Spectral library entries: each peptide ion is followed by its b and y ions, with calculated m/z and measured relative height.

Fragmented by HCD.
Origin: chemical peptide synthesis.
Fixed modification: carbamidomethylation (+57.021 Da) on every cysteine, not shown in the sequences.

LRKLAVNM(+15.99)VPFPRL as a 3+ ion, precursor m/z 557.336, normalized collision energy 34
1041.62 <0.9%> b9
989.52 <0.7%> y8
942.56 <2.8%> b8
875.48 <1.6%> y7
795.52 <3.8%> b7
728.45 <7.3%> y6
681.48 <5.6%> b6
629.38 <100.0%> y5
582.41 <4.0%> b5
532.32 <5.2%> y4
521.32 <2.7%> b9^2
511.37 <1.4%> b4
471.78 <9.6%> b8^2
398.26 <1.2%> b7^2
385.26 <10.3%> y3
364.73 <0.3%> y6^2
341.24 <1.1%> b6^2
315.19 <8.7%> y5^2
288.20 <0.6%> y2
270.19 <1.3%> b2
132.10 <1.5%> y1

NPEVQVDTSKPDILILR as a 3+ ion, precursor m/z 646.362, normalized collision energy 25
1369.80 <1.3%> y12
1270.74 <2.7%> y11
1155.71 <1.3%> y10
1098.54 <1.2%> b10
1054.66 <2.0%> y9
970.45 <3.1%> b9
967.63 <2.0%> y8
912.02 <7.7%> y16^2
883.42 <2.1%> b8
863.49 <42.8%> y15^2
839.53 <57.6%> y7
798.97 <78.1%> y14^2
782.37 <5.8%> b7
749.44 <100.0%> y13^2
742.48 <4.0%> y6
685.41 <94.4%> y12^2
667.34 <7.2%> b6
655.81 <2.2%> b12^2
635.87 <76.1%> y11^2
627.46 <9.8%> y5
598.30 <0.8%> b11^2
578.36 <37.7%> y10^2
568.27 <9.3%> b5
549.77 <1.9%> b10^2
527.83 <8.2%> y9^2
514.37 <7.3%> y4
484.32 <12.2%> y8^2
440.21 <24.1%> b4
420.27 <36.0%> y7^2
401.29 <6.0%> y3
341.15 <38.2%> b3
314.23 <0.4%> y5^2
288.20 <2.9%> y2
257.69 <0.8%> y4^2
212.10 <43.0%> b2
175.12 <5.2%> y1

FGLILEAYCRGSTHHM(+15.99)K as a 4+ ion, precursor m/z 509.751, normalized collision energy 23
859.91 <8.4%> y14^2
803.37 <56.9%> y13^2
746.82 <60.9%> y12^2
682.30 <44.3%> y11^2
646.78 <12.5%> y10^2
630.31 <66.0%> y16^3
611.30 <34.5%> y15^3
573.61 <81.7%> y14^3
568.27 <1.4%> y4
565.25 <4.6%> y9^2
544.35 <1.4%> b5
535.91 <100.0%> y13^3
498.22 <13.5%> y12^3
455.20 <6.0%> y11^3
431.53 <1.1%> y10^3
431.27 <9.5%> b4
431.21 <3.0%> y3
318.18 <28.6%> b3
294.15 <1.5%> y2
284.64 <1.2%> y4^2
205.10 <33.1%> b2
147.11 <1.1%> y1

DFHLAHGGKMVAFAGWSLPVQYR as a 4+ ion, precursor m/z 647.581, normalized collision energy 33
906.94 <3.4%> b17^2
862.48 <14.0%> y7
775.45 <8.9%> y6
770.38 <9.0%> b15^2
741.87 <5.8%> b14^2
721.34 <4.3%> b6
706.35 <5.7%> b13^2
662.36 <100.0%> y5
632.82 <3.0%> b12^2
584.28 <6.7%> b5
565.31 <10.8%> y4
513.25 <3.2%> b4
466.24 <9.2%> y3
400.16 <8.9%> b3
388.23 <2.7%> y6^2
338.18 <3.5%> y2
331.68 <26.8%> y5^2
175.12 <20.5%> y1

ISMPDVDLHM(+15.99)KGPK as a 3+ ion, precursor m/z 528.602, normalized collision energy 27
1252.64 <1.3%> y11
941.49 <4.2%> y8
826.46 <1.7%> y7
735.86 <53.6%> y13^2
713.38 <3.5%> y6
692.34 <36.7%> y12^2
626.82 <100.0%> y11^2
578.29 <3.5%> y10^2
520.78 <10.4%> y9^2
429.28 <1.0%> y4
413.73 <3.4%> y7^2
301.19 <3.1%> y3
244.17 <1.2%> y2
201.12 <14.2%> b2
147.11 <7.2%> y1

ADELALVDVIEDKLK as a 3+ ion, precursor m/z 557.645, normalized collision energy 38
1242.73 <8.5%> y11
1171.69 <11.7%> y10
1058.61 <37.5%> y9
959.54 <67.5%> y8
844.51 <26.1%> y7
745.45 <51.7%> y6
712.39 <1.1%> b7
678.41 <1.8%> y12^2
632.36 <47.0%> y5
621.87 <7.7%> y11^2
613.32 <5.2%> b6
586.35 <8.2%> y10^2
529.81 <14.1%> y9^2
503.32 <26.7%> y4
500.24 <11.3%> b5
480.27 <8.2%> y8^2
429.20 <28.3%> b4
422.76 <5.6%> y7^2
388.29 <32.8%> y3
373.23 <4.9%> y6^2
316.11 <51.0%> b3
260.20 <13.0%> y2
194.65 <1.0%> y3^2
187.07 <100.0%> b2
147.11 <11.9%> y1

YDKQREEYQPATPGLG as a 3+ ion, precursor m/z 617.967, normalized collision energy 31
1509.70 <1.6%> b12
1408.65 <3.2%> b11
1240.56 <36.6%> b9
1112.50 <4.7%> b8
949.44 <3.6%> b7
832.39 <69.1%> b14^2
755.35 <89.1%> b12^2
704.83 <52.6%> b11^2
669.31 <12.4%> b10^2
620.78 <55.3%> b9^2
556.75 <3.2%> b8^2
515.28 <3.9%> y6
444.25 <6.5%> y5
343.20 <100.0%> y4
279.10 <4.8%> b2
246.14 <6.4%> y3
189.12 <29.7%> y2

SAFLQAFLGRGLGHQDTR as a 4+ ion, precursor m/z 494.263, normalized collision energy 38
883.44 <20.9%> y8
834.95 <6.2%> y15^2
778.41 <46.1%> y14^2
714.38 <100.0%> y13^2
713.33 <13.0%> y6
678.86 <66.7%> y12^2
656.31 <7.6%> y5
605.33 <40.8%> y11^2
548.78 <32.2%> y10^2
519.25 <27.3%> y4
476.59 <2.4%> y13^3
452.91 <7.1%> y12^3
442.22 <1.9%> y8^2
403.89 <1.6%> y11^3
391.19 <11.2%> y3
366.19 <1.7%> y10^3
357.17 <5.0%> y6^2
328.66 <8.5%> y5^2
306.14 <16.5%> b3
276.17 <99.5%> y2
175.12 <29.2%> y1
159.08 <42.3%> b2